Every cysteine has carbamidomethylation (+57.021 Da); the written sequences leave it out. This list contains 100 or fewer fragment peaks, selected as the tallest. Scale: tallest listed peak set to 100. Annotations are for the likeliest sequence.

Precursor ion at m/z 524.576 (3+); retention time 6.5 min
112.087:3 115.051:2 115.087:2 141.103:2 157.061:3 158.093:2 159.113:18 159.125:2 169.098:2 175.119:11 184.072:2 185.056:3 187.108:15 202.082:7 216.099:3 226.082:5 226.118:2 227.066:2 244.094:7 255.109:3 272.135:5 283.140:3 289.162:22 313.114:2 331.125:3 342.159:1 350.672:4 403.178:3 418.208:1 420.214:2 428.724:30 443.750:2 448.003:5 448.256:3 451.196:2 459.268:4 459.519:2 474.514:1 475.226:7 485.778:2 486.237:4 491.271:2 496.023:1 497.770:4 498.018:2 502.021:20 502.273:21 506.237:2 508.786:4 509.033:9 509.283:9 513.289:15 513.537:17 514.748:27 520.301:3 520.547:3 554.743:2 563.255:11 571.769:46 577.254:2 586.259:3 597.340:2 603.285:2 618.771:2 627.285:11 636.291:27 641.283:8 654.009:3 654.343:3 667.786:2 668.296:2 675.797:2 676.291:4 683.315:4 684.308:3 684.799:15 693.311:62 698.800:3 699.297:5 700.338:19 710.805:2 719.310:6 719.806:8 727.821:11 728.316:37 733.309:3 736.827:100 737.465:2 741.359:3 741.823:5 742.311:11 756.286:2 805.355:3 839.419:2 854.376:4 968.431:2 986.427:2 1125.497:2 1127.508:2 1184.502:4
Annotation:
  175.119 y1 +R
  289.162 y2 +N
  418.208 y3 +E
  475.226 y4 +G
  603.285 y5 +Q
  700.338 y6 +P
  350.672 y6++
  428.724 y7++ +R
  486.237 y8++ +D
  514.748 y9++ +G
  571.769 y10++ +N
  636.291 y11++ +E
  693.311 y12++ +N
  736.827 y13++ +S
  187.108 b2 +VS
  158.093 y1-NH3
  272.135 y2-NH3
  586.259 y5-NH3
  683.315 y6-NH3
  342.159 y6-NH3++
  839.419 y7-NH3
  420.214 y7-NH3++
  506.237 y9-NH3++
  1125.497 y10-NH3
  563.255 y10-NH3++
  627.285 y11-H2O++
  684.308 y12-H2O++
  684.799 y12-NH3++
  727.821 y13-H2O++
  728.316 y13-NH3++
  169.098 b2-H2O
  283.140 b3-H2O
  854.376 b8-H2O
  159.113 a2
  184.072 SN-H2O internal
  202.082 SN internal
  216.099 NE-CO internal
  226.082 NE-H2O internal
  226.118 PQ internal
  244.094 NE internal
  313.114 SNE-H2O internal
  331.125 SNE internal
  112.087 R-NH3 immonium
Leading candidate: VSNENGDRPQGENR
Estimated confidence: 99%
PTMs: none; Elemental formula: C60H98N24O26; Monoisotopic mass: 1570.7084 Da; Share of listed intensity explained: 69%; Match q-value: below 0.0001

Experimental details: Digestion protease: trypsin. Fragmentation technique: HCD.